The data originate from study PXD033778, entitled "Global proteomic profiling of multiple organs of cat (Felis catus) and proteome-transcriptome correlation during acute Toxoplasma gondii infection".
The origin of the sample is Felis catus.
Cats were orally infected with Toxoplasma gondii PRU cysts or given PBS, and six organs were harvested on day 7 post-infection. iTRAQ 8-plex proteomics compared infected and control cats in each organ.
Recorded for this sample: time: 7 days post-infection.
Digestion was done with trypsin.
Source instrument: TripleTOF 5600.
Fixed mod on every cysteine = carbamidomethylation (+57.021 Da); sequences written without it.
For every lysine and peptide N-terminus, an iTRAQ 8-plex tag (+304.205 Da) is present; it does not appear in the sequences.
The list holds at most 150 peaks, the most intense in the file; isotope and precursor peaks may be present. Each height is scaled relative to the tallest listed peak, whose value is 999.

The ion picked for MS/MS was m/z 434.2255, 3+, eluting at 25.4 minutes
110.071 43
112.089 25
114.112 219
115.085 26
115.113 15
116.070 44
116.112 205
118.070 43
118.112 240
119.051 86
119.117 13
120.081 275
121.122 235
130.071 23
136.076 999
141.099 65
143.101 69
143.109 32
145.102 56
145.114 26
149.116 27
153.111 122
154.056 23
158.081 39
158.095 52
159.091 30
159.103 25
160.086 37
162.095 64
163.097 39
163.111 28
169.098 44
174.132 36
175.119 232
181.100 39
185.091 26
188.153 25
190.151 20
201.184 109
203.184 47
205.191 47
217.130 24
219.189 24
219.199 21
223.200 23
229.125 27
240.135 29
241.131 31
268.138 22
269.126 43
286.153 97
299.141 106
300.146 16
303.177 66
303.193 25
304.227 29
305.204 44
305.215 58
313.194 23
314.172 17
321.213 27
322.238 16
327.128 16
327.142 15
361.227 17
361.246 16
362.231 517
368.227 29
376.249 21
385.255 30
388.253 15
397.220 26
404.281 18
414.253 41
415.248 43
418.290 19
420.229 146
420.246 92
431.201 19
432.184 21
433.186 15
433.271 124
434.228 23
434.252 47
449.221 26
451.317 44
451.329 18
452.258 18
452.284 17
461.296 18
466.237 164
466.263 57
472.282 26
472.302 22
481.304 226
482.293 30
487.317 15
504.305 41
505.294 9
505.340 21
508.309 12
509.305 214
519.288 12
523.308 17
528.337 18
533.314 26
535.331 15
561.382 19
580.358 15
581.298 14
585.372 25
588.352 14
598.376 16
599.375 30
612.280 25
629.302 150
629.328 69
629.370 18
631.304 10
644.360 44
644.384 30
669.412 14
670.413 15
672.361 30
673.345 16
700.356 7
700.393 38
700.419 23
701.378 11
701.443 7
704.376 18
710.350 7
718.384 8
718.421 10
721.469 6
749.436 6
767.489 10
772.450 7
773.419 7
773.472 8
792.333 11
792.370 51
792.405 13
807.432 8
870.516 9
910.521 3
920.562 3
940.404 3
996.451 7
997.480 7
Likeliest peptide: GFYYYQR
Certainty: 90%
Mods: only the fixed ones
Mass error: -0.6 ppm
Share of listed intensity explained: 49%
Protein match: Dynamin-like GTPase OPA1, mitochondrial (OPA1, A0ABI7ZJL2)
Protein positions: 914-920
Organism: Felis catus
Order not shown by the fragments: none
Fragment annotation:
175.119  y(1)
303.177  y(2)
466.237  y(3)
629.302  y(4)
792.370  y(5)
362.231  b(1)
509.305  b(2)
672.361  b(3)
158.095  y(1)-NH3
286.153  y(2)-NH3
449.221  y(3)-NH3
612.280  y(4)-NH3
481.304  a(2)
644.360  a(3)
434.228  precursor 3+
136.076  Y immonium
114.112  reporter ion
115.113  reporter ion
116.112  reporter ion
118.112  reporter ion
119.117  reporter ion
121.122  reporter ion